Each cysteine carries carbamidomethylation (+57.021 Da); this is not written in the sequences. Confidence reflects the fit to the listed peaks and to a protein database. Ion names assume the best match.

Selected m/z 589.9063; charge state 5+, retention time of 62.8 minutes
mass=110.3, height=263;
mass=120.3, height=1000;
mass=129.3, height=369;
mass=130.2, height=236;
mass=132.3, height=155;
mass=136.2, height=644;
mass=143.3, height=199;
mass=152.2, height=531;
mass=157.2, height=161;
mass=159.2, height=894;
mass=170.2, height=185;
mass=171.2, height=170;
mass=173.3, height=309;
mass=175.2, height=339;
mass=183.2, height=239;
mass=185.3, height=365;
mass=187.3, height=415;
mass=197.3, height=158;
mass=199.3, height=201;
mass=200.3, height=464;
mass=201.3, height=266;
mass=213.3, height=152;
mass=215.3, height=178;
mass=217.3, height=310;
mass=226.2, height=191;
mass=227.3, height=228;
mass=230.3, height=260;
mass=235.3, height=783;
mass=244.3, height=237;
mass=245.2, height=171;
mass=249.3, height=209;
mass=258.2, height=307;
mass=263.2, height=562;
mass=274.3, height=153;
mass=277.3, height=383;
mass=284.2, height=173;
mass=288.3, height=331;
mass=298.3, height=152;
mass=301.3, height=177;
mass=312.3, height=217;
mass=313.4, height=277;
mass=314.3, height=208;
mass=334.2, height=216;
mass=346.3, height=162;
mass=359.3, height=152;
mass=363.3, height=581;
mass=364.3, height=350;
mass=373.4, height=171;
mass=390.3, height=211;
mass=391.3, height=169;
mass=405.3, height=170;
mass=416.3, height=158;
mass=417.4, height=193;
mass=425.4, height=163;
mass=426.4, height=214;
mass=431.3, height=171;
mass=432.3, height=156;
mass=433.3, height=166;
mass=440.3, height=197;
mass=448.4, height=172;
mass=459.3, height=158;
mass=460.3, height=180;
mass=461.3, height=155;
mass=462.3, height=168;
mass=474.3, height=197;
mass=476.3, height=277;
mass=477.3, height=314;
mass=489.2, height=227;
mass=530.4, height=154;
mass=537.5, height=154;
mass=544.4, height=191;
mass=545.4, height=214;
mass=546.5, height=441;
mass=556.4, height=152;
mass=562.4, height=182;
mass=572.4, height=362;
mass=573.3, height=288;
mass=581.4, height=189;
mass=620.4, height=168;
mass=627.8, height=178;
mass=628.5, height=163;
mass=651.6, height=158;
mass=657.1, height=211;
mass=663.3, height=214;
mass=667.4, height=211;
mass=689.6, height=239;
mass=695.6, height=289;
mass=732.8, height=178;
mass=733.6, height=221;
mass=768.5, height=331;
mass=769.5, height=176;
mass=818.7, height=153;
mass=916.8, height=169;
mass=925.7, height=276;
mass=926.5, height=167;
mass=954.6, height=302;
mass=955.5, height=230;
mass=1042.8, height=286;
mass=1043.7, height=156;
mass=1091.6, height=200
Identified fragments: Imm-F (120.3); Imm-W (159.2); a2 (235.3); Imm-Y (136.2); b2 (263.2); y1 (175.2); y6 (768.5); y2 (288.3); y7 (954.6); y17^2 (1042.8); y15^2 (925.7); y7 M+1 (955.5); b3 (334.2); y5 (667.4); y8 (1091.6); y3 (417.4); y6 M+1 (769.5); y1-18 (157.2); y4 (530.4); y13^2 (818.7)
Putative peptide: FDAWAATVPHTIGNPLYHWTHLELR
Assignment confidence: strong, 90%
Modified residues: none
Chemical formula: C139H197N37O35
Precursor mass error: +6.0 ppm
Explained intensity: 29%
Protein: Uronate isomerase (uxaC, Q8XAI7)
Location: 85-109
Organism: Escherichia coli
Measured neutral mass: 2944.495 Da

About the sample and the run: Sample: Escherichia coli. Sample conditions: material: cell pellet; medium: Mueller-Hinton II broth; time: overnight culture. The proteins were cleaved with trypsin. Note that the data were acquired on Orbitrap Fusion Lumos with HCD fragmentation. MS2 resolution: low (0.5 m/z tolerance).